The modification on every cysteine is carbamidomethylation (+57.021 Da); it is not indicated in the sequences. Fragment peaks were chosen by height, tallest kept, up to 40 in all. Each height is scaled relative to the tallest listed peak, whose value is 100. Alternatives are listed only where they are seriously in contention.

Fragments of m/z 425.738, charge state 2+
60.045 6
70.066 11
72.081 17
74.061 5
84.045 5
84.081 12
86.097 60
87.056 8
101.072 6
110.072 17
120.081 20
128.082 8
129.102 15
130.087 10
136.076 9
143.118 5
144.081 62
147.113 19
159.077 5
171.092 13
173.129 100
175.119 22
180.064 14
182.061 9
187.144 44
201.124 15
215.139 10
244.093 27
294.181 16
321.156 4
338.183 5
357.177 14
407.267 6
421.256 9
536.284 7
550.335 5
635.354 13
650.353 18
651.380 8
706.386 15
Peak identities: y1 (147.113); y2 (294.181); y3 (407.267); y5 (650.353); b2 (201.124); y1-H2O (129.102); y1-NH3 (130.087); a1 (60.045); a2 (173.129); int LDQ (357.177); imm. Q-NH3 (84.045); imm. K-NH3 (84.081); imm. L/I (86.097); imm. Q (101.072); imm. F (120.081)
Top hit: SLDQLFK (confidence 0.95)
Modified residues: none; Calculated monoisotopic mass: 849.4596 Da; Backbone bonds with an ion: 4 of 6; Order taken from the database: S1-L2, D3-Q4

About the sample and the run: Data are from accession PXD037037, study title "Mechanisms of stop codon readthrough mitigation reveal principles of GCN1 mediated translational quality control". The study's record names Caenorhabditis elegans and Homo sapiens. Proteolysis was carried out with trypsin. Fragmentation was carried out by HCD, with Q Exactive HF as the instrument.